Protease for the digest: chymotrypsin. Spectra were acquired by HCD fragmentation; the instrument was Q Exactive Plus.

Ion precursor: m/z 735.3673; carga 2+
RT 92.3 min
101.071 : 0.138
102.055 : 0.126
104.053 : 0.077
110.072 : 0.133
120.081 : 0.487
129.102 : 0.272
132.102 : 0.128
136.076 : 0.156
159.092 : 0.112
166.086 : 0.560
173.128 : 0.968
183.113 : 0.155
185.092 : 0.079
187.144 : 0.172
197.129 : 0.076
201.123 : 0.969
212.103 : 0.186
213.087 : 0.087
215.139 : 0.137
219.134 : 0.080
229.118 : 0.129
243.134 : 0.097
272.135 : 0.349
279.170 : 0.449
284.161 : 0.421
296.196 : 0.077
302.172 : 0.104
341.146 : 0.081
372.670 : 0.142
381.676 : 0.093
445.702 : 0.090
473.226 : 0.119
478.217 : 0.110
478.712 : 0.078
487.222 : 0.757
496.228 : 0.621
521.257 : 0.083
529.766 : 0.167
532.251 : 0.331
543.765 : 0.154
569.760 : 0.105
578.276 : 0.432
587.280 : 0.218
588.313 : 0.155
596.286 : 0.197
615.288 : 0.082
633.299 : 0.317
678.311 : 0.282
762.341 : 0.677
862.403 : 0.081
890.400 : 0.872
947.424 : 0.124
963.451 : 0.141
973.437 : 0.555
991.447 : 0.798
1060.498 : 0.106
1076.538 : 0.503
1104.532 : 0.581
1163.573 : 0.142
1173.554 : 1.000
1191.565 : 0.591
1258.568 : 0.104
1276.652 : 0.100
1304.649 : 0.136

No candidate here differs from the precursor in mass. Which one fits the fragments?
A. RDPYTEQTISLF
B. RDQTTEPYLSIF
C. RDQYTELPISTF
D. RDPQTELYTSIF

A.

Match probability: 0.99
Explained peaks: immonium Q at 101.071 | immonium E at 102.055 | immonium F at 120.081 | immonium Y at 136.076 | y1 at 166.086 | int(IS-CO) at 173.128 | int(IS-H2O) at 183.113 | int(DP-CO) at 185.092 | int(TI-CO) at 187.144 | int(TI-H2O) at 197.129 | int(IS) at 201.123 | int(DP) at 213.087 | int(TI) at 215.139 | b2 at 272.135 | y2 at 279.170 | int(TIS-H2O) at 284.161 | int(TIS) at 302.172 | b6-H2O(2+) at 372.670 | b6(2+) at 381.676 | b7(2+) at 445.702 | b8-H2O(2+) at 487.222 | b8(2+) at 496.228 | b4 at 532.251 | b9-H2O(2+) at 543.765 | b10-H2O(2+) at 587.280 | b10(2+) at 596.286 | b5-H2O at 615.288 | b5 at 633.299 | b6 at 762.341 | a7 at 862.403 | b7 at 890.400 | a8 at 963.451 | b8-H2O at 973.437 | b8 at 991.447 | a9 at 1076.538 | b9 at 1104.532 | a10 at 1163.573 | b10-H2O at 1173.554 | b10 at 1191.565 | a11 at 1276.652 | b11 at 1304.649